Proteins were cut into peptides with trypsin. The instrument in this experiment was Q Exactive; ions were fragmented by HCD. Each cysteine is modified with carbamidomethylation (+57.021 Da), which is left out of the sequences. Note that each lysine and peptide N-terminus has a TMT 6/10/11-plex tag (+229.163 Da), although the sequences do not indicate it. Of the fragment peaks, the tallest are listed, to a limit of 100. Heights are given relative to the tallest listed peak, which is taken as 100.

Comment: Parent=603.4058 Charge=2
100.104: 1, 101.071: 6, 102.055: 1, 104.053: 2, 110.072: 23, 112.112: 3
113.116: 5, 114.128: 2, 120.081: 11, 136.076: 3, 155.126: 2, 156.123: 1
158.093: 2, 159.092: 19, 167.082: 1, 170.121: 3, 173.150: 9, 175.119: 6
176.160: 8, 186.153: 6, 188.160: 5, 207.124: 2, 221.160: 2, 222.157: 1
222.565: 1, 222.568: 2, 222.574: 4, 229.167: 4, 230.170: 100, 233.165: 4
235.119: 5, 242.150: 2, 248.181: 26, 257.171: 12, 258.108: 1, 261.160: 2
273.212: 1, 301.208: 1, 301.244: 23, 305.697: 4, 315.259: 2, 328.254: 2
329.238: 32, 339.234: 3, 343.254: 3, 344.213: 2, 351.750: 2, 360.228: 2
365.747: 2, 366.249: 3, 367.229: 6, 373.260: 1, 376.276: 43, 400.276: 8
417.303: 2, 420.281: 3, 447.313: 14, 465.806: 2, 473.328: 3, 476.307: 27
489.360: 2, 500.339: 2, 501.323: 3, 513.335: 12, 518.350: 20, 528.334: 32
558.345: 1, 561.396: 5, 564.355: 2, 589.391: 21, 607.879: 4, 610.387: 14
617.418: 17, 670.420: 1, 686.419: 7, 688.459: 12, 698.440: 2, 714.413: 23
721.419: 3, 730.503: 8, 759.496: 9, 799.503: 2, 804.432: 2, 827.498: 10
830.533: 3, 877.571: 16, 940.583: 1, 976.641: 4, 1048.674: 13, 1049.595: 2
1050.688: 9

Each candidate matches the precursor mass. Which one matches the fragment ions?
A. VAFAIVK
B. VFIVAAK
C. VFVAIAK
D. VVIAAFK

B, namely VFIVAAK. In terms of matched b and y ions, the counts are 5 for A, 12 for B, 8 for C and 4 for D.

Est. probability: 0.99
Peak assignments:
376.276,y1
447.313,y2
518.350,y3
617.418,y4
730.503,y5
877.571,y6
329.238,b1
476.307,b2
589.391,b3
688.459,b4
759.496,b5
830.533,b6
500.339,y3-18
501.323,y3-17
301.244,a1
561.396,a3
242.150,VAA internal
360.228,FIV internal
120.081,Imm-F
230.170,intact tag